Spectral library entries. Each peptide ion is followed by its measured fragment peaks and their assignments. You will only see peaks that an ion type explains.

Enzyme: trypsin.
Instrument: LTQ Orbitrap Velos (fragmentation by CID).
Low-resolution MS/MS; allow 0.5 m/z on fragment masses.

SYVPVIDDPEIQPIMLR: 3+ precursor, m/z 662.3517
350.2   7 = b3+
548.9   19 = y9++
629.4   33 = y5+
630.5   10 = y5+ iso1
679.0   17 = b12++
720.6   13 = y12++
757.6   22 = y6+
758.6   10 = y6+ iso1
774.5   11 = b7+
818.7   100 = y14++
868.4   7 = y15++
906.1   11 = b16++
1096.8   8 = y9+
1115.7   8 = b10+
Match confidence: very high, 99%

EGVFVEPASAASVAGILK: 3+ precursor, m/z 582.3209
430.3   12 = y4+
501.2   17 = y5+
514.3   18 = b5-H2O+
542.9   14 = y12++
607.2   100 = y13++
656.9   11 = y14++
658.4   9 = b14++
687.3   17 = y7+ or b15++
730.5   9 = y15++
743.4   8 = b16++
Match confidence: very high, 99%